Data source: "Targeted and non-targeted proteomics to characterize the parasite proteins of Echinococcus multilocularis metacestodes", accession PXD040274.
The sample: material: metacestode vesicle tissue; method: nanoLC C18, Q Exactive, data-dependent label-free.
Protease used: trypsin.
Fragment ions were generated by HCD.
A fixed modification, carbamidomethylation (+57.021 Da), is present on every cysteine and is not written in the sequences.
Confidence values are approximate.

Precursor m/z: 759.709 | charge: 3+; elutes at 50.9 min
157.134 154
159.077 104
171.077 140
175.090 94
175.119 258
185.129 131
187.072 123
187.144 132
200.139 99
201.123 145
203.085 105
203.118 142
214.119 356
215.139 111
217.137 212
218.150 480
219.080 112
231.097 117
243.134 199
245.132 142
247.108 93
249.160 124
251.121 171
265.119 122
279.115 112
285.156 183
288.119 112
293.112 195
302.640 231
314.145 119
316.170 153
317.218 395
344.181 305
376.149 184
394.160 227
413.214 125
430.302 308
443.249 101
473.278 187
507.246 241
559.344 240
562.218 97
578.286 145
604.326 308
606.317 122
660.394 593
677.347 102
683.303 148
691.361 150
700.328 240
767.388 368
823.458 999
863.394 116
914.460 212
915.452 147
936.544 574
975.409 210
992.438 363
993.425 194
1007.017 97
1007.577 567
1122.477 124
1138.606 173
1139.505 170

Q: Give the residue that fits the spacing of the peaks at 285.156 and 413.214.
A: A residue mass of 128.059, that of glutamine (Q), matches the observed gap of 128.058.

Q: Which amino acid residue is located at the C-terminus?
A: K, lysine.

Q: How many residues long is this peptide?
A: Length: 20 residues.

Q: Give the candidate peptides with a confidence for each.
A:
  VNAQSEAYEFMALYTELVAK (0.99)

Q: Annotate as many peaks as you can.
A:
823.458	y(7)
660.394	y(6)
936.544	y(8)
1007.577	y(9)
218.150	y(2)
317.218	y(3)
992.438	b(9)
214.119	b(2)
430.302	y(4)
344.181	int TEL
507.246	int LYTE
559.344	y(5)
700.328	b(7)
394.160	int YTE
975.409	b(9)-NH3
243.134	int EL
293.112	int YE
376.149	int YTE-H2O
285.156	b(3)
251.121	int FM-CO
1139.505	b(10)
157.134	int AL-CO
316.170	int MAL
683.303	b(7)-NH3
201.123	y(2)-NH3
185.129	int AL
413.214	b(4)
1122.477	b(10)-NH3
265.119	int YT
314.145	int NAQ
231.097	int TE
863.394	b(8)
279.115	int FM
288.119	int SEA
215.139	int EL-CO
203.085	int MA
443.249	int TELV
200.139	y(2)-H2O
175.090	int MA-CO
247.108	int YT-H2O

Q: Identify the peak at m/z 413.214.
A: The m/z 413.214 peak is b(4), meaning the first 4 residues (VNAQ), charge 1+.

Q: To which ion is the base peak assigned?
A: Ion: y(7). m/z: 823.458. Corresponds to the last 7 residues (YTELVAK), charge 1+.

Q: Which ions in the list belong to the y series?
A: y2, y3, y4, y5, y6, y7, y8 and y9.

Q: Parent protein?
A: COP9 signalosome complex subunit 5 (EmuJ_000831400, A0A068Y7G0), residues 134 to 153.